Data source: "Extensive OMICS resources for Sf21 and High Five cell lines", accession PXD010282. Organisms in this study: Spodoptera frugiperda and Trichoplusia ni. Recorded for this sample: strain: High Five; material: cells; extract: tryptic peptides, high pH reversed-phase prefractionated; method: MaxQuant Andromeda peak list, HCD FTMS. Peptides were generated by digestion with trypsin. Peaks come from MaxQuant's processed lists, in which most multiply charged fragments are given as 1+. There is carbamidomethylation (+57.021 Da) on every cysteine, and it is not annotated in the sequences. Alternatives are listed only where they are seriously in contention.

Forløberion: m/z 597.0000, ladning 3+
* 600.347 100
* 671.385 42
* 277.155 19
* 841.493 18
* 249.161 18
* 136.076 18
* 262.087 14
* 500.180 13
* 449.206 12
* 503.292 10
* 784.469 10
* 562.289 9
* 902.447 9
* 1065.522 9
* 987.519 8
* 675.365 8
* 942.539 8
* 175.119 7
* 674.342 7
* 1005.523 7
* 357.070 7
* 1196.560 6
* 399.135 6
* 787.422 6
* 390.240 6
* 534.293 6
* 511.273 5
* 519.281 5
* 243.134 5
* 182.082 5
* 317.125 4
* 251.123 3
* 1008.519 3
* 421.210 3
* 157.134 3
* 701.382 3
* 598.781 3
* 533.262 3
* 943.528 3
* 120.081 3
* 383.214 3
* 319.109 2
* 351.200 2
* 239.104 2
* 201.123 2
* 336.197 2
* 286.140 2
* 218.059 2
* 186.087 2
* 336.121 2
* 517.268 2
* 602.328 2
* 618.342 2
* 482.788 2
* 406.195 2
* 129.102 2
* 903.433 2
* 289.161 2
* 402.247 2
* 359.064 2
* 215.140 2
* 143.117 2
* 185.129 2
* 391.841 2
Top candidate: IYLEVTQTGIAPTLNR
How sure: 0.99
Close rivals: nothing close
Molecular formula: C80H133N21O25; Calculated mass: 1787.9781 Da; Bond coverage: 13 of 15; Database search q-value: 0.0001; Measured neutral mass: 1787.978 Da; Order not shown by the fragments: I1-Y2, T6-Q7
Assignments: y5 = 600.347, y6 = 671.385, b2 = 277.155, y8 = 841.493, a2 = 249.161, imm(Y) = 136.076, y4 = 503.292, y7 = 784.469, b9-18 = 987.519, y9 = 942.539, y1 = 175.119, b9 = 1005.523, b3 = 390.240, b4 = 519.281, int. LE = 243.134, int. IA-28 = 157.134, b6-18 = 701.382, int. VT = 201.123, y6^2 = 336.197, b5 = 618.342, int. YLE = 406.195, y2 = 289.161, y3 = 402.247, int. TL = 215.140, int. IA = 185.129